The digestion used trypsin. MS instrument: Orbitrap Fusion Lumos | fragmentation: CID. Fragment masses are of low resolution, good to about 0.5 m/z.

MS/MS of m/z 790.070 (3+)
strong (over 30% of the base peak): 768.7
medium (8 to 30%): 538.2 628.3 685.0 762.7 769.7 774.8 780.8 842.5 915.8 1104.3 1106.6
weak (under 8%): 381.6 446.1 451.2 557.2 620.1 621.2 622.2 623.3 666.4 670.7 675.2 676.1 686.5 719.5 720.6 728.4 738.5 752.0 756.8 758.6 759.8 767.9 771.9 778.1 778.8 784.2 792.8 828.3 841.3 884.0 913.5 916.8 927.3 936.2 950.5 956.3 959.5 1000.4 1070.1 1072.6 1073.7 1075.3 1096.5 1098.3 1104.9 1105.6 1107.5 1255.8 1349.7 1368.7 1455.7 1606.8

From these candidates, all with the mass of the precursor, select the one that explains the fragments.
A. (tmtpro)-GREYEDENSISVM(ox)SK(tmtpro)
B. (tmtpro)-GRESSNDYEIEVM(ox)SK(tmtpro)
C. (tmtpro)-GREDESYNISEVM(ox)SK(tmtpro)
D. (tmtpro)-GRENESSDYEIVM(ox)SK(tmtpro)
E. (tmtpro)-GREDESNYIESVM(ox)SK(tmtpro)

C

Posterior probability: 99%
Annotated peaks:
* 451.2 = y1 +K(tmtpro)
* 538.2 = y2 +S
* 1000.4 = y6
* 1606.8 = y11
* 381.6 = b4 2+
* 628.3 = b8 2+
* 685.0 = b9 2+ +I
* 1455.7 = b10 +S
* 728.4 = b10 2+
* 792.8 = b11 2+ +E
* 842.5 = b12 2+ +V
* 915.8 = b13 2+ +M(ox)
* 959.5 = b14 2+ +S